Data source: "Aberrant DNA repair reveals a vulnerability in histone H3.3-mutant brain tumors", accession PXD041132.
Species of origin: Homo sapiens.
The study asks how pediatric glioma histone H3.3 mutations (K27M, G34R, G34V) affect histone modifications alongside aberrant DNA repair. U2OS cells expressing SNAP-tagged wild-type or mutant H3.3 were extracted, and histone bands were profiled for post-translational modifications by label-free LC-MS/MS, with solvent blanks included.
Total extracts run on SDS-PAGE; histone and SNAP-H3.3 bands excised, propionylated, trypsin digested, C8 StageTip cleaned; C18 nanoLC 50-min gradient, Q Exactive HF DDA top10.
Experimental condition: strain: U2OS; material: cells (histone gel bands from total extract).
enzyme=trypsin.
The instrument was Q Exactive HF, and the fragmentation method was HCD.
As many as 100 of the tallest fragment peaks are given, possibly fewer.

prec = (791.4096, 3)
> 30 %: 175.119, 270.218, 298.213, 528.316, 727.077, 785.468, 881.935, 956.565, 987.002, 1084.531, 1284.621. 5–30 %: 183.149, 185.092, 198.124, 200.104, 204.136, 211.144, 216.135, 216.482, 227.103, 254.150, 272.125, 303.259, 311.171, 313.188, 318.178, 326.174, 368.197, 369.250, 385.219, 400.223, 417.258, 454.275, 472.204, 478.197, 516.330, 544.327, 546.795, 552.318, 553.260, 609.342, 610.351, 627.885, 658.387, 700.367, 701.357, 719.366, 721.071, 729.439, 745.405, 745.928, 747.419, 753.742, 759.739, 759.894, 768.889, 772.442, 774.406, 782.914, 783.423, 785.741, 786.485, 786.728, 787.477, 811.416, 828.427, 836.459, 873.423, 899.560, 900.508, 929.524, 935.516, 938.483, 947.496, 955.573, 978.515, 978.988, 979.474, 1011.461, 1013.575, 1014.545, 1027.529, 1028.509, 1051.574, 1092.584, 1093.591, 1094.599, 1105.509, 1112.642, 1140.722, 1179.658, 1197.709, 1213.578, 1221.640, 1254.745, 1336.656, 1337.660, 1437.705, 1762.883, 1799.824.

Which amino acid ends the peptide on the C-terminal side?
R (arginine).

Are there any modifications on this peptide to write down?
Yes, as follows: propionylation on K14.

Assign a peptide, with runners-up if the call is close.
SPSKPLPEVTDEYK(prop)NDVKNR
Reliability: fairly high, 90%

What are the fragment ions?
y1 at 175.12, y3 at 417.26, y4 at 516.33, y6 at 745.41, y7 at 929.52, y8 at 1092.58, y8 2+ at 546.80, y9 at 1221.64, y10 at 1336.66, y11 at 1437.71, y11 2+ at 719.37, y12 2+ at 768.89, y14 at 1762.88, y14 2+ at 881.94, y15 2+ at 938.48, y16 2+ at 987.00, b2 at 185.09, b3 at 272.13, b4 at 400.22, b6 at 610.35, b8 at 836.46, b9 at 935.52, y12-H2O 2+ at 759.89, y14-NH3 2+ at 873.42, parent-NH3 3+ at 785.74, int. PSK at 313.19, int. PEV at 326.17, y8 isotope at 1093.59, y8 2nd isotope at 1094.60, y10 isotope at 1337.66

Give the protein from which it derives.
Lupus La protein (SSB, P05455), residues 92 to 111.

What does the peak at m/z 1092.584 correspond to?
The peak at m/z 1092.584 is y8: the last 8 residues (YKNDVKNR), charge 1+.

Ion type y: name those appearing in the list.
y1, y3, y4, y6, y7, y8, y9, y10, y11, y12, y14, y15 and y16.

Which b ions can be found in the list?
b2, b3, b4, b6, b8 and b9.